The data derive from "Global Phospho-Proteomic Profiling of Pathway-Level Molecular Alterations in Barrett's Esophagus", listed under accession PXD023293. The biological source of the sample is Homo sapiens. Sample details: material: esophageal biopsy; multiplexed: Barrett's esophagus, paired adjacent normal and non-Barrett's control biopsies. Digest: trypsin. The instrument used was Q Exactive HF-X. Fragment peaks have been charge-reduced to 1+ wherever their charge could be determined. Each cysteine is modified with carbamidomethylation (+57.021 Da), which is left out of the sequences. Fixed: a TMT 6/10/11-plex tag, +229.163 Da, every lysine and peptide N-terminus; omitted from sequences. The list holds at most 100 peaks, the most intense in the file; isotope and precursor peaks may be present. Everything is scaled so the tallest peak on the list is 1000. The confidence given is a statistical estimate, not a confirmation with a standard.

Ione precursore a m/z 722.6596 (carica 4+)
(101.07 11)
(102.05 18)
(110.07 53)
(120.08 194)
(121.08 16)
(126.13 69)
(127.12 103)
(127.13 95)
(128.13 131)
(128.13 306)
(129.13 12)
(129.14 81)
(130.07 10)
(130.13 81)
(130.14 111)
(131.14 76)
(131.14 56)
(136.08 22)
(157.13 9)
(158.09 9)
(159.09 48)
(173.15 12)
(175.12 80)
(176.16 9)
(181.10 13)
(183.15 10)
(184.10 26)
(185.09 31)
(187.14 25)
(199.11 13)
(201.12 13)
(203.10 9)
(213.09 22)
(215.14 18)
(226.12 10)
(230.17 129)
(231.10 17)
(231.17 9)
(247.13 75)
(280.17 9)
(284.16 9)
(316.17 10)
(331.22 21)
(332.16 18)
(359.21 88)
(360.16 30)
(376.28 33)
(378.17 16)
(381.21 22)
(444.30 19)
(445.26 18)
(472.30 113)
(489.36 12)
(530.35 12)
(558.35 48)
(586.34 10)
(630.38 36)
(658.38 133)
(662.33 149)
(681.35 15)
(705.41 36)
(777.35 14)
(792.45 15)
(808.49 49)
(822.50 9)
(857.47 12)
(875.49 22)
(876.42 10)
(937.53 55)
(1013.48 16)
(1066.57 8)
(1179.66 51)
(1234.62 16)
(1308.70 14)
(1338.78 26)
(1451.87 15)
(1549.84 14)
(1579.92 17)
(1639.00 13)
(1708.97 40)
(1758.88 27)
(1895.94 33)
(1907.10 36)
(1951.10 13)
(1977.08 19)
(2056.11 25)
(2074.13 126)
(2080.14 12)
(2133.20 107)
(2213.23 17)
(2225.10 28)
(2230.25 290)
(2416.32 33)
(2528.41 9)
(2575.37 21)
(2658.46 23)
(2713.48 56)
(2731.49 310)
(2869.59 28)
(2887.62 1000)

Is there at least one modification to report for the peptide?
No, none.

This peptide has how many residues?
A total of 17 residues.

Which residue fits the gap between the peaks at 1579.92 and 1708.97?
The spacing comes out at 129.05. That corresponds to glutamate (E), residue mass 129.04.

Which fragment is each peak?
101.07 imm Q; 102.05 imm E; 120.08 imm F; 121.08 imm F 13C; 126.13 tag reporter; 127.12 tag reporter; 127.13 tag reporter; 128.13 tag reporter; 128.13 tag reporter; 129.13 tag reporter; 129.14 tag reporter; 130.13 tag reporter; 130.14 tag reporter; 131.14 tag reporter; 131.14 tag reporter; 158.09 y1-17; 159.09 imm W; 175.12 y1; 230.17 whole tag; 231.17 whole tag 13C; 359.21 b1; 444.30 a2; 472.30 b2; 630.38 a3; 658.38 b3; 808.49 y4; 937.53 y5; 1066.57 y6; 1179.66 y7; 1308.70 y8; 1338.78 b7; 1451.87 b8; 1549.84 y10; 1579.92 b9; 1708.97 b10; 1907.10 y11; 1951.10 b12; 2080.14 b13; 2133.20 y13; 2213.23 y14-17; 2230.25 y14; 2416.32 y15; 2713.48 b16; 2887.62 precursor

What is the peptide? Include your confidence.
ELWPPEKLQEIEEFKER [0.99]

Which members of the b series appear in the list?
b1, b2, b3, b7, b8, b9, b10, b12, b13 and b16.

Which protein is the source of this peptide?
Protein PET100 homolog, mitochondrial (PET100, P0DJ07), residues 40 to 56.

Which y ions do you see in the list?
y1, y4, y5, y6, y7, y8, y10, y11, y13, y14 and y15.

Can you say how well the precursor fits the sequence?
We calculate m/z 722.6598, so the error is -0.2 ppm.